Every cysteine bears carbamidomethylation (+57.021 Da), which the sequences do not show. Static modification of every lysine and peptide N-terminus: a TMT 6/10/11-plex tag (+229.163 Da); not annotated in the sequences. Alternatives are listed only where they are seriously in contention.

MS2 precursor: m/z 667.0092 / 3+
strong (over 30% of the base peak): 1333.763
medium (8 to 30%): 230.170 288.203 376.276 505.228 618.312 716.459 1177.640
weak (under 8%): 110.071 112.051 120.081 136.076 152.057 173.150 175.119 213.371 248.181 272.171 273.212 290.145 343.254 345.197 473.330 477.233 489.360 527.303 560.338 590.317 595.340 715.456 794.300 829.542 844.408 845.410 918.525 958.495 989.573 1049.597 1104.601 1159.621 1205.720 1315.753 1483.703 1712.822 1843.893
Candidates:
  CECN[+0.9840]KGFQLDLR [60%]
  something unlisted [40%]
Precursor neutral mass: 1998.006 Da
Explained peaks: {"tag ion": 230.170, "y2": 288.203, "y1": 175.119, "b4": 794.300, "y8": 1205.720, "F immonium": 120.081, "b8": 1483.703}

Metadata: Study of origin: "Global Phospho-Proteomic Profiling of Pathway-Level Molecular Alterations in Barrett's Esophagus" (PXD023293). Derived from Homo sapiens. Sample conditions: material: esophageal biopsy; multiplexed: Barrett's esophagus, paired adjacent normal and non-Barrett's control biopsies. Protein digestion was performed with trypsin. Run on Q Exactive HF-X. Fragment m/z values are singly charged equivalents where a charge could be assigned, and as recorded otherwise.